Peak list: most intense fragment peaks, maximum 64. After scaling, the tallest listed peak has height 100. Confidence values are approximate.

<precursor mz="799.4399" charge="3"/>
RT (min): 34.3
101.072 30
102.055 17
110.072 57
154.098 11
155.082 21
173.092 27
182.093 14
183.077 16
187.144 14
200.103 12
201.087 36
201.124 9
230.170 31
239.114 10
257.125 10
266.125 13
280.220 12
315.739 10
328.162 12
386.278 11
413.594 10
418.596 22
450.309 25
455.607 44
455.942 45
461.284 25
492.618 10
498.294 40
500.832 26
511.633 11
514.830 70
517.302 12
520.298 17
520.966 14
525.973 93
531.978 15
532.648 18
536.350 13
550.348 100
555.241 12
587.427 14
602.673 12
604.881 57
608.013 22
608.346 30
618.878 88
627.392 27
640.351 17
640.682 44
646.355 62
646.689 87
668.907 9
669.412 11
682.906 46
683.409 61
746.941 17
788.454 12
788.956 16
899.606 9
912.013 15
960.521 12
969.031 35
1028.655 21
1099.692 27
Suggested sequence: (+229.16)-K(+229.16)ALQEAHQQTLDDLQAE 0.90
Modifications: a TMT 6/10/11-plex tag on the N-terminus and a TMT 6/10/11-plex tag on K1
Monoisotopic mass: 2395.2749 Da
Backbone bonds with an ion: 9 of 16
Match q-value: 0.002
Observed mass: 2395.298 Da
Order not fixed by the main ion series: A2-L3, T10-D13, L14-E17
Marked peaks: b1 (587.427), b3^2+ (386.278), b4 (899.606), b4^2+ (450.309), b5 (1028.655), b5^2+ (514.830), b6 (1099.692), b6^2+ (550.348), b7^2+ (618.878), b8^2+ (682.906), b9^2+ (746.941), b13^2+ (969.031), y2-18 (201.087), b10-18^2+ (788.454), b10-17^2+ (788.956), b13-17^2+ (960.521), imm Q (101.072), imm E (102.055), imm H (110.072), intact tag (230.170), b8^2+ isotope (683.409)

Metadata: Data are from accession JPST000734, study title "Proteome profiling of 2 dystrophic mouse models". In terms of species, the sample is from Mus musculus. The sample: strain: C57BL/6 background; material: tibialis anterior muscle; health: mixed: healthy and Duchenne muscular dystrophy models; time: 80 weeks of age; multiplexed genotypes: wild type, mdx, mdx52 (3 mice each); fraction: IEF fraction 69. Cleavage enzyme: trypsin. Mass spectrometer Q Exactive, fragmentation HCD.